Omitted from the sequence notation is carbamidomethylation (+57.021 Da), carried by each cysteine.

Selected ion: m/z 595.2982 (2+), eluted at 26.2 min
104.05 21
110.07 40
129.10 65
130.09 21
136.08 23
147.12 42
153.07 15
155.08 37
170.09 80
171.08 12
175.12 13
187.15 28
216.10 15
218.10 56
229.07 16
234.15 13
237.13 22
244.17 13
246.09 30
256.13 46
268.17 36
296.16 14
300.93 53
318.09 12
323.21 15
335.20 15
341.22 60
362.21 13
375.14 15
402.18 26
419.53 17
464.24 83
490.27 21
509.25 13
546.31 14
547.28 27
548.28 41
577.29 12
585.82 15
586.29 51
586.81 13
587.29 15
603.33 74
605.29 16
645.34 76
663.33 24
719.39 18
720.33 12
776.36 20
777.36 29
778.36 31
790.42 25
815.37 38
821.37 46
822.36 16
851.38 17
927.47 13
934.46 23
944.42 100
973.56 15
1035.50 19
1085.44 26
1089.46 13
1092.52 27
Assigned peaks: 147.12 = y1, 362.21 = y3, 490.27 = y5, 605.29 = y6, 720.33 = y7, 821.37 = y8, 934.46 = y9, 1035.50 = y10, 1092.52 = y11, 155.08 = b2, 256.13 = b3, 129.10 = y1-H2O, 130.09 = y1-NH3, 587.29 = y6-H2O, 402.18 = y8-H2O++, 509.25 = y10-H2O++, 586.29 = p-H2O++
Peptide: PGTLTDDGATNK (prob. 99%)
PTMs: none | Calculated mass: 1188.5622 Da | Matched intensity: 26% | Backbone bonds with an ion: 9 of 11 | Source protein: NAD(P)-dependent oxidoreductase (BTBSAS_160032, A0A1D2K1K0) | Residues: 149-160 | Order not fixed by the main ion series: G8-A9, T10-N11

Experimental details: Recorded for this sample: material: bacterial cells; medium: meat simulation medium; time: exponential growth phase. Enzyme used for proteolysis: trypsin. The spectra come from Q Exactive HF-X, and fragmentation was by HCD.